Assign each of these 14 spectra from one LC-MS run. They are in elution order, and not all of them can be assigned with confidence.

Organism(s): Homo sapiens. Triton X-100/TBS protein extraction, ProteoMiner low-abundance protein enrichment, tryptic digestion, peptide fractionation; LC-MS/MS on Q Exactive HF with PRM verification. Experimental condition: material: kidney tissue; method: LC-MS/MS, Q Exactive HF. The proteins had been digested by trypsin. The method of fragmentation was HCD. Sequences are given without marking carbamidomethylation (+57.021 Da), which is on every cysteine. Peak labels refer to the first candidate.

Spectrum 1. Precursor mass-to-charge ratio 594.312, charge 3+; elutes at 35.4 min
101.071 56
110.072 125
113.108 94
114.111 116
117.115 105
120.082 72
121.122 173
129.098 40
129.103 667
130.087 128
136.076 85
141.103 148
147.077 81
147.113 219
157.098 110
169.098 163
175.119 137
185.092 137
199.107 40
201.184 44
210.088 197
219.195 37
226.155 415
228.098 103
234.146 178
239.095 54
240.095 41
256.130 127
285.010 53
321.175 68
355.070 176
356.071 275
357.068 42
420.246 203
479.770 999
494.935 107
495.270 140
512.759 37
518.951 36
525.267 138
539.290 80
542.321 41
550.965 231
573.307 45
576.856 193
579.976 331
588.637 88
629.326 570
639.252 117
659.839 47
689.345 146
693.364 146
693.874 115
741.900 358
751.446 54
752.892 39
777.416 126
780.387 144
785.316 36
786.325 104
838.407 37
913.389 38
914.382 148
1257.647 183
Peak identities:
  147.113 y1
  234.146 y2
  321.175 y3
  420.246 y4
  689.345 y7
  479.770 y9(2+)
  1257.647 y12
  629.326 y12(2+)
  741.900 y14(2+)
  494.935 y14(3+)
  777.416 y15(2+)
  550.965 y16(3+)
  228.098 b2
  129.103 y1-18
  130.087 y1-17
  210.088 b2-18
  588.637 parent-17(3+)
  525.267 internal PKPSD
  495.270 y14(3+) M+1
Peptide: (carb)-SPAPKPSDLRPGDVSSK [99%]

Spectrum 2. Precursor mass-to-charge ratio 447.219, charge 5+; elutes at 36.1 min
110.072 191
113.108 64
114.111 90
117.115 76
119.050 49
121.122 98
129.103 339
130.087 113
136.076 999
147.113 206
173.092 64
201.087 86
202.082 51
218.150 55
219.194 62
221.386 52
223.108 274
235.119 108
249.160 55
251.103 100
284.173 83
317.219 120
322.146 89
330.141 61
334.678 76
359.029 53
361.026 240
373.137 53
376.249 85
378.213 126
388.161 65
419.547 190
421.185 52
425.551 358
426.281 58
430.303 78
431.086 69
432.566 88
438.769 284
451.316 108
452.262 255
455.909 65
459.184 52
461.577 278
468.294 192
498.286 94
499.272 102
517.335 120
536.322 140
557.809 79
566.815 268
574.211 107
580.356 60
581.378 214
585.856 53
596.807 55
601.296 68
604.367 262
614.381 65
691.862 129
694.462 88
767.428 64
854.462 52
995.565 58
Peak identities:
  147.113 y1
  218.150 y2
  452.262 y4
  580.356 y5
  995.565 y9
  498.286 y9(2+)
  566.815 y10(2+)
  378.213 y10(3+)
  432.566 y11(3+)
  691.862 y12(2+)
  461.577 y12(3+)
  499.272 y13(3+)
  202.082 b2
  330.141 b3
  459.184 b4
  574.211 b5
  129.103 y1-18
  130.087 y1-17
  557.809 y10-18(2+)
  223.108 internal SY-28
  235.119 internal PH
  251.103 internal SY
  373.137 internal QED
  388.161 internal SYH
  110.072 immonium H
  136.076 immonium Y
Peptide: NSQEDYLSYHSNTLKPHAK [99%]

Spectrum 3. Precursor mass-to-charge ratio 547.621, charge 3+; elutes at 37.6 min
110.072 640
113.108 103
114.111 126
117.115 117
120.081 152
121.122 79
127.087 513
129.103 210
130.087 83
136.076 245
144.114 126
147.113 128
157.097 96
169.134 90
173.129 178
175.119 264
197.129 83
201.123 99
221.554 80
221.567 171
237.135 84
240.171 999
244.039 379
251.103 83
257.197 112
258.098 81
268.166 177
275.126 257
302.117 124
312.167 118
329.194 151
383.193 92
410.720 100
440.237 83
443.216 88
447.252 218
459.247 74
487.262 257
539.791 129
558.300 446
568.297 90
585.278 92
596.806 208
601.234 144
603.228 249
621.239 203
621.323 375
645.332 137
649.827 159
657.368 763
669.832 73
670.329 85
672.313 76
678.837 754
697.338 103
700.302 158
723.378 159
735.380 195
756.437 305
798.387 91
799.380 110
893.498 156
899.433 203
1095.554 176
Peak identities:
  175.119 y1
  329.194 y3
  487.262 y5
  558.300 y6
  657.368 y7
  756.437 y8
  893.498 y9
  447.252 y9(2+)
  539.791 y11(2+)
  621.323 y12(2+)
  678.837 y13(2+)
  735.380 y14(2+)
  443.216 b7(2+)
  312.167 y3-17
  669.832 y13-18(2+)
  670.329 y13-17(2+)
  268.166 b2-17
  383.193 b3-17
  144.114 a1
  257.197 a2
  237.135 internal HV
  110.072 immonium H
  136.076 immonium Y
Peptide: (carb)-KLDYGQHVVAGTPGR [99%]

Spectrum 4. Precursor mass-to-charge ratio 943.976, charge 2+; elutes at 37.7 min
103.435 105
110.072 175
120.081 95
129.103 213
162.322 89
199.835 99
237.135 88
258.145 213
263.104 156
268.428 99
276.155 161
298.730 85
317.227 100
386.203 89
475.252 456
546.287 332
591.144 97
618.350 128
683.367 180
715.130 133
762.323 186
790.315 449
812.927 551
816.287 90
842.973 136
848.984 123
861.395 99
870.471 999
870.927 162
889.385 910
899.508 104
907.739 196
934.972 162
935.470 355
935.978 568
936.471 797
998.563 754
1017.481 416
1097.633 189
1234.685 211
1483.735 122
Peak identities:
  276.155 y2
  475.252 y4
  546.287 y5
  870.471 y8
  998.563 y9
  1097.633 y10
  1234.685 y11
  683.367 y12(2+)
  812.927 y15(2+)
  263.104 b2
  790.315 b7
  889.385 b8
  1017.481 b9
  1483.735 b14
  870.927 b16(2+)
  129.103 y1-18
  258.145 y2-18
  386.203 y3-18
  762.323 a7
  861.395 a8
  934.972 parent-18(2+)
  935.470 parent-17(2+)
  237.135 internal HV
  110.072 immonium H
  120.081 immonium F
  935.978 parent-17(2+) M+1
Peptide: FDATSMHVKPQVAAQQ(deam)K [95%]

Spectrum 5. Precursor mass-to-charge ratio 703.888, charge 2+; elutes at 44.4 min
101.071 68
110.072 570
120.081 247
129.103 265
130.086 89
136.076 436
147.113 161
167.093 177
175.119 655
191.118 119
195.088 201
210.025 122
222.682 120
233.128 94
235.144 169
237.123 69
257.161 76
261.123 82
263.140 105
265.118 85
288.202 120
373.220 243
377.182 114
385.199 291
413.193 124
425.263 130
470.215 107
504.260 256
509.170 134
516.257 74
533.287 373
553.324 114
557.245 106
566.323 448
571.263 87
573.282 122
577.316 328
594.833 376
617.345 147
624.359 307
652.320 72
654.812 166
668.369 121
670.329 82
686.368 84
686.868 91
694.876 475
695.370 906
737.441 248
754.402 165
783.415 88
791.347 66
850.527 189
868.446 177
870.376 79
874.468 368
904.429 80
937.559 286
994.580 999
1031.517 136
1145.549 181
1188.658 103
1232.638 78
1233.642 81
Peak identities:
  175.119 y1
  288.202 y2
  425.263 y3
  553.324 y4
  624.359 y5
  737.441 y6
  850.527 y7
  937.559 y8
  994.580 y9
  566.323 y10(2+)
  1188.658 y11
  594.833 y11(2+)
  668.369 y12(2+)
  413.193 b4
  470.215 b5
  557.245 b6
  670.329 b7
  783.415 b8
  652.320 b7-18
  191.118 a2
  385.199 a4
  694.876 parent-18(2+)
  695.370 parent-17(2+)
  167.093 internal GH-28
  195.088 internal GH
  101.071 immonium Q
  110.072 immonium H
  120.081 immonium F
Peptide: AFGHGSLLAQHLR [99%]

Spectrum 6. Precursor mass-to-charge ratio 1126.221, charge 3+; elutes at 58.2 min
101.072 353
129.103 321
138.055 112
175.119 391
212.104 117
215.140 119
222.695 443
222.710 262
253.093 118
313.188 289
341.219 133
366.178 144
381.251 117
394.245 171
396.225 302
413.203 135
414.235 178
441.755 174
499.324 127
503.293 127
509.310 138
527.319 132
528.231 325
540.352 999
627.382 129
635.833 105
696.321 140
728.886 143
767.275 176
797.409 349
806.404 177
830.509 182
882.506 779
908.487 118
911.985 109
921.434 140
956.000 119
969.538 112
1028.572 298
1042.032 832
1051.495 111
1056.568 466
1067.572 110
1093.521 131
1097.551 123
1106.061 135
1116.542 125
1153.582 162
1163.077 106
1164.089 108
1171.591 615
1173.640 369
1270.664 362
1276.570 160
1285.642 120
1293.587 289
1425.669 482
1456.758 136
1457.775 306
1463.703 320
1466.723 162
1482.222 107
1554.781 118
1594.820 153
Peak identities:
  540.352 y5
  627.382 y6
  882.506 y9
  441.755 y9(2+)
  969.538 y10
  1056.568 y11
  1171.591 y12
  1270.664 y13
  635.833 y13(2+)
  1456.758 y15
  728.886 y15(2+)
  1042.032 y21(2+)
  1106.061 y22(2+)
  1163.077 y23(2+)
  313.188 b3
  414.235 b4
  527.319 b5
  1051.495 b9
  1293.587 b11
  129.103 y1-18
  1153.582 y12-18
  1097.551 y22-17(2+)
  396.225 b4-18
  509.310 b5-18
  1276.570 b11-17
  499.324 a5
  215.140 internal TL
  394.245 internal PPAK
  413.203 internal PSLD
  528.231 internal PSLDD
  101.072 immonium Q
Peptide: LAQTLSCNYNQPSLDDVSVVDSSPASSPPAKK with an M+1 precursor [90%]

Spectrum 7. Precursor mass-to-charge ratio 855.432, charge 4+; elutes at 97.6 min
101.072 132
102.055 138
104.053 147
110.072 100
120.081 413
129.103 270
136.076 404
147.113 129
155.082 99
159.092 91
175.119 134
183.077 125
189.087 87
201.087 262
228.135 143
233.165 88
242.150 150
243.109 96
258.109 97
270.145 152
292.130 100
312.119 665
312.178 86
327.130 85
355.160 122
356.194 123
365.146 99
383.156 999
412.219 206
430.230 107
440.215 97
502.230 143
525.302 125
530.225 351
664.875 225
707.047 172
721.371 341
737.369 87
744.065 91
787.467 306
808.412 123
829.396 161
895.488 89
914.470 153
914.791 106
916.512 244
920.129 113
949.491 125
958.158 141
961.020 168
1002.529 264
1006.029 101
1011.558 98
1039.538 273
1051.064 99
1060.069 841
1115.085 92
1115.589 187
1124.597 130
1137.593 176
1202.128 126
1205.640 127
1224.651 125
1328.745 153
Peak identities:
  147.113 y1
  787.467 y8
  916.512 y9
  1328.745 y13
  664.875 y13(2+)
  949.491 y18(2+)
  1006.029 y19(2+)
  920.129 y25(3+)
  129.103 y1-18
  183.077 b2-17
  312.119 b3-17
  383.156 b4-17
  530.225 b5-17
  101.072 a1
  258.109 internal EGA
  102.055 immonium E
  104.053 immonium M
  110.072 immonium H
  120.081 immonium F
  136.076 immonium Y
Peptide: QAEAFLNNQEYVLAHTEMPTTLEGAEAAIKK with an M+1 precursor [50%]; or Q(deam)AEAFLNNQEYVLAHTEMPTTLEGAEAAIKK [10%]

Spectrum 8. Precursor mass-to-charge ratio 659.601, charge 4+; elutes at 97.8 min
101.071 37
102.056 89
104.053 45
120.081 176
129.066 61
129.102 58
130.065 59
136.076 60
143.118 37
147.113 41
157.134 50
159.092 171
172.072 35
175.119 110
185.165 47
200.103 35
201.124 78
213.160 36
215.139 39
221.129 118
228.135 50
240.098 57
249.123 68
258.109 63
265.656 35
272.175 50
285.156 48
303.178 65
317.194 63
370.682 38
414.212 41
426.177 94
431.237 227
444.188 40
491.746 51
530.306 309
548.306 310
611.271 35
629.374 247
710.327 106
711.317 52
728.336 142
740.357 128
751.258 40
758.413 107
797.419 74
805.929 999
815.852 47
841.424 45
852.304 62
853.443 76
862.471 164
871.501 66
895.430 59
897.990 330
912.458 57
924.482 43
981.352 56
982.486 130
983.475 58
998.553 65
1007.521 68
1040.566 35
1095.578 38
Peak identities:
  175.119 y1
  303.178 y2
  431.237 y3
  530.306 y4
  265.656 y4(2+)
  629.374 y5
  758.413 y6
  871.501 y7
  805.929 y13(2+)
  862.471 y14(2+)
  897.990 y15(2+)
  258.109 b2
  444.188 b3
  728.336 b6
  841.424 b7
  912.458 b8
  414.212 y3-17
  797.419 y13-17(2+)
  240.098 b2-18
  426.177 b3-18
  710.327 b6-18
  711.317 b6-17
  895.430 b8-17
  102.056 a1
  172.072 internal NG
  228.135 internal LN
  285.156 internal LNG
  740.357 internal PERLED
  101.071 immonium Q
  159.092 immonium W
Peptide: EQWLNGLALPERLEDLEVVQQR [99%]

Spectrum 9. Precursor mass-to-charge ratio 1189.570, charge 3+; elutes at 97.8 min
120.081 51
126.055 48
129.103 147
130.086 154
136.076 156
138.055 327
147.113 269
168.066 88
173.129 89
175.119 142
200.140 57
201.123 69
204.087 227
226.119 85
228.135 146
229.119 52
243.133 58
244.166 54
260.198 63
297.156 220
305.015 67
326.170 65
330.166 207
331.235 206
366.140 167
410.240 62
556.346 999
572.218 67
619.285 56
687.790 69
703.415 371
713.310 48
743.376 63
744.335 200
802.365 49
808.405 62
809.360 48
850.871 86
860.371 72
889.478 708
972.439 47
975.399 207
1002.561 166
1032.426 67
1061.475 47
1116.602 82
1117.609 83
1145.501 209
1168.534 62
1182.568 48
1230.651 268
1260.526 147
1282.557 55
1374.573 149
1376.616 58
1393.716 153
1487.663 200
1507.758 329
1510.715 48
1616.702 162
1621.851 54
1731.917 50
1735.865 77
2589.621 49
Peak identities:
  147.113 y1
  260.198 y2
  331.235 y3
  556.346 y5
  703.415 y6
  889.478 y8
  1002.561 y9
  1116.602 y10
  1230.651 y11
  1393.716 y12
  1507.758 y13
  1735.865 y15
  201.123 b2
  713.310 b6
  860.371 b7
  975.399 b8
  1032.426 b9
  1145.501 b10
  1260.526 b11
  1374.573 b12
  687.790 b12(2+)
  1487.663 b13
  744.335 b13(2+)
  1616.702 b14
  1168.534 b20(2+)
  129.103 y1-18
  130.086 y1-17
  850.871 b15-17(2+)
  173.129 a2
  200.140 internal NL-28
  226.119 internal PQ
  228.135 internal NL
  229.119 internal LD
  243.133 internal LE
  297.156 internal PQA
  330.166 internal TLD
  410.240 internal PQAI
  120.081 immonium F
  136.076 immonium Y
  1117.609 y10 M+1
Peptide: SLSQHCFDGLDNLETLDLNYNNLGEFPQAIK with an M+1 precursor [90%]

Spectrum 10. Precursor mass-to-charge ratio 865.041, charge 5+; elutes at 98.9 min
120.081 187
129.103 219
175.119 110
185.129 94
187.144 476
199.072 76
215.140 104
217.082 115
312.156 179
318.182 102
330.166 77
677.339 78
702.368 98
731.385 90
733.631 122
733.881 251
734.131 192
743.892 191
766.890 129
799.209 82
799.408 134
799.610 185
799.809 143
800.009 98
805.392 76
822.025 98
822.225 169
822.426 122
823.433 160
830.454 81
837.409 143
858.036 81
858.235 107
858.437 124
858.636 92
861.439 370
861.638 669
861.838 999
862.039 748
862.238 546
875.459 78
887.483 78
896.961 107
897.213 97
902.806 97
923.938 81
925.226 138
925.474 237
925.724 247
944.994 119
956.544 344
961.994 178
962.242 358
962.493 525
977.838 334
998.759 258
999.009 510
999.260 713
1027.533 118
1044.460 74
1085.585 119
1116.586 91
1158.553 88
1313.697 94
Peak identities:
  175.119 y1
  702.368 y12(2+)
  766.890 y13(2+)
  823.433 y14(2+)
  887.483 y15(2+)
  944.994 y16(2+)
  1116.586 y19(2+)
  977.838 y26(3+)
  799.209 y35(5+)
  217.082 b2
  330.166 b3
  199.072 b2-18
  312.156 b3-18
  861.439 parent-18(5+)
  861.638 parent-17(5+)
  120.081 immonium F
  799.408 y35(5+) M+1
  799.610 y35(5+) M+2
  799.809 y35(5+) M+3
  861.838 parent-17(5+) M+1
  862.039 parent-17(5+) M+2
  862.238 parent-17(5+) M+3
Peptide: ESIFFNSHNVSKPESSSVLTELDKIEGVFERPSDEVIR [90%]

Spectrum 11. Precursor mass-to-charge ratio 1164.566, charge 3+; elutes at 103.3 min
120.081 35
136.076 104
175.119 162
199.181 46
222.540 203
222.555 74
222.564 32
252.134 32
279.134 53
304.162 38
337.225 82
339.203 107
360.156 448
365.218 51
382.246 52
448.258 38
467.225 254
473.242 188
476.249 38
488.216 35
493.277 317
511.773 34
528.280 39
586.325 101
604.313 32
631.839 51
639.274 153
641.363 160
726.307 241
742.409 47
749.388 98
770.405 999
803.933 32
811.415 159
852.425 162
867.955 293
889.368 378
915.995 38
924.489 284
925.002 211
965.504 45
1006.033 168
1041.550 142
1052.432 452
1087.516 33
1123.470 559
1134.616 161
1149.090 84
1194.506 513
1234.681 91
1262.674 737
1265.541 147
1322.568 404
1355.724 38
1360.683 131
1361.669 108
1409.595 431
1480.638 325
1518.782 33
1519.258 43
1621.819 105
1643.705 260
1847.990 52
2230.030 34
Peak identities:
  175.119 y1
  304.162 y2
  467.225 y3
  639.274 y5
  726.307 y6
  889.368 y7
  1052.432 y8
  1123.470 y9
  1194.506 y10
  1265.541 y11
  1322.568 y12
  1409.595 y13
  1480.638 y14
  1643.705 y15
  528.280 b4
  641.363 b5
  770.405 b6
  924.489 b8
  1134.616 b10
  1262.674 b11
  631.839 b11(2+)
  1621.819 b14
  811.415 b14(2+)
  867.955 b15(2+)
  1847.990 b16
  1006.033 b17(2+)
  1041.550 b18(2+)
  1149.090 b21(2+)
  915.995 b16-17(2+)
  742.409 a6
  1234.681 a11
  252.134 internal PGP
  339.203 internal PLQ
  360.156 internal PFD
  365.218 internal PGPL
  473.242 internal PFDL
  488.216 internal QPFD
  493.277 internal PGPLQ
  586.325 internal PFDLL
  749.388 internal PFDLLY
  120.081 immonium F
  136.076 immonium Y
Peptide: RELELEPGPLQPFDLLYASGAAAYYSGDYER with an M+1 precursor [90%]

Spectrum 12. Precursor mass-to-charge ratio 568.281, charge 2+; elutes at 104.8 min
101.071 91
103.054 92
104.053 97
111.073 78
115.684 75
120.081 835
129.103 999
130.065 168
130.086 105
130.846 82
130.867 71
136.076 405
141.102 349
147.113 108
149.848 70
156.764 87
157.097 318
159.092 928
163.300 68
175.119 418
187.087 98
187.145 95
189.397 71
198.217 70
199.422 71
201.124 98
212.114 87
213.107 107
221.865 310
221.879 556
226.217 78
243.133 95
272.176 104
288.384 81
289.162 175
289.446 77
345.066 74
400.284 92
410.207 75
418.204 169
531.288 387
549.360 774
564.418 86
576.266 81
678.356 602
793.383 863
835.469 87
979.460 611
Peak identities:
  175.119 y1
  289.162 y2
  418.204 y3
  531.288 y4
  678.356 y5
  793.383 y6
  979.460 y7
  157.097 b1
  129.103 a1
  243.133 internal IE
  120.081 immonium F
  159.092 immonium W
Peptide: (carb)-LWDFIENR [99%]

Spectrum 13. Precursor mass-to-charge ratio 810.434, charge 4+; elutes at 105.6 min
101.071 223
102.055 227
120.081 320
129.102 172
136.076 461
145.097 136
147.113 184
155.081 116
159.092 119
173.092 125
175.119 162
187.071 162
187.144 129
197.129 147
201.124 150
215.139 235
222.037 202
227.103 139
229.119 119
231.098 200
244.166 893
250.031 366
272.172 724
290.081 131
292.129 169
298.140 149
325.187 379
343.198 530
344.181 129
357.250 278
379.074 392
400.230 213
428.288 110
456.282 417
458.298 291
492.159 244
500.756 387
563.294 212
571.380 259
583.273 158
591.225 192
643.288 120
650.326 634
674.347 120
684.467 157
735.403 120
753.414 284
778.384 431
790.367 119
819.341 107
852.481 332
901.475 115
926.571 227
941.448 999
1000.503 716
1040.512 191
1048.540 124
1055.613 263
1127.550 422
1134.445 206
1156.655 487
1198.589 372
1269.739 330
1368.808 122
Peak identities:
  147.113 y1
  244.166 y2
  357.250 y3
  458.298 y4
  571.380 y5
  684.467 y6
  926.571 y8
  1055.613 y9
  1156.655 y10
  1269.739 y11
  1368.808 y12
  215.139 b2
  343.198 b3
  456.282 b4
  753.414 b7
  852.481 b8
  1198.589 b11
  129.102 y1-18
  197.129 b2-18
  325.187 b3-18
  735.403 b7-18
  187.144 a2
  428.288 a4
  298.140 internal PEA
  344.181 internal LTE
  583.273 internal PEAVGE
  101.071 immonium Q
  102.055 immonium E
Peptide: LTQLPEAVGECESLTELVLTENQLLTLPK [99%]

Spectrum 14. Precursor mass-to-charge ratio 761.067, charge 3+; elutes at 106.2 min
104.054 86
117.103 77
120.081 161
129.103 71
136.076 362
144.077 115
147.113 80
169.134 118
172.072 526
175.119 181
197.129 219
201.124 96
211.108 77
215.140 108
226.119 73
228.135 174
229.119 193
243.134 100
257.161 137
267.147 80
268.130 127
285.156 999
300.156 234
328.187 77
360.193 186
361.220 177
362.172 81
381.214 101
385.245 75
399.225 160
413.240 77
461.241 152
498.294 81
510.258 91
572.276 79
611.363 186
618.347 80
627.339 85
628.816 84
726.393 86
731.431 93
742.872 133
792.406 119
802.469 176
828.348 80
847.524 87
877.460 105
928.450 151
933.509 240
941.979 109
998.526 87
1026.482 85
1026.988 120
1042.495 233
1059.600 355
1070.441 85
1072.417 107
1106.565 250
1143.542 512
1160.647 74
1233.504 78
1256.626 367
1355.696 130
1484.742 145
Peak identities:
  175.119 y1
  361.220 y3
  611.363 y5
  726.393 y6
  928.450 y8
  1042.495 y9
  1143.542 y10
  572.276 y10(2+)
  1256.626 y11
  628.816 y11(2+)
  1355.696 y12
  1484.742 y13
  742.872 y13(2+)
  792.406 y14(2+)
  877.460 y16(2+)
  941.979 y17(2+)
  998.526 y18(2+)
  172.072 b2
  285.156 b3
  267.147 b3-18
  268.130 b3-17
  381.214 b4-17
  510.258 b5-17
  144.077 a2
  257.161 a3
  197.129 internal IT-18
  201.124 internal IS
  211.108 internal VE-18
  215.140 internal IT
  229.119 internal VE
  243.134 internal LE
  300.156 internal LEG
  328.187 internal VEV
  399.225 internal EGLV
  413.240 internal GLLE
Peptide: NGLLEGLVEVITNSDDHISVR with an M+1 precursor [90%]